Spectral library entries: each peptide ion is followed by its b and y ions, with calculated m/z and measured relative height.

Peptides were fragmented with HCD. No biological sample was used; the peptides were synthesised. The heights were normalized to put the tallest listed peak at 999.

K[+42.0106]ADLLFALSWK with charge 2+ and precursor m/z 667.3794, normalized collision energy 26
147.113 [90][y1+] 242.150 [370][b2+]
333.192 [120][y2+] 357.177 [400][b3+]
420.224 [200][y3+] 470.261 [240][b4+]
533.308 [140][y4+] 583.345 [140][b5+]
604.345 [220][y5+] 730.413 [80][b6+]
751.414 [569][y6+] 801.451 [40][b7+]
864.498 [470][y7+] 914.535 [30][b8+]
977.582 [220][y8+] 1001.567 [30][b9+]
1092.609 [999][y9+] 1163.646 [250][y10+]

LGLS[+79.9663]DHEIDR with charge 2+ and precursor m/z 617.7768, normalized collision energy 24
171.113 [110][b2+] 175.119 [599][y1+]
284.197 [100][b3+] 290.146 [240][y2+]
403.230 [310][y3+] 451.195 [60][b4+]
476.182 [380][y7++] 532.273 [370][y4+]
532.724 [260][y8++] 561.235 [999][y9++]
566.222 [250][b5+] 669.331 [649][y5+]
703.281 [90][b6+] 784.358 [270][y6+]
832.324 [110][b7+] 945.408 [100][b8+]
951.357 [180][y7+] 1060.435 [270][b9+]

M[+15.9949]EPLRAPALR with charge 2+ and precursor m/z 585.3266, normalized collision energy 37
175.119 [569][y1+] 277.085 [50][b2+]
288.203 [20][y2+] 342.219 [30][y6++]
398.761 [20][y7++] 447.288 [999][y8++]
456.293 [160][y4+] 511.809 [170][y9++]
527.330 [220][y5+] 643.323 [20][b5+]
714.360 [20][b6+] 882.450 [60][b8+]
995.534 [60][b9+]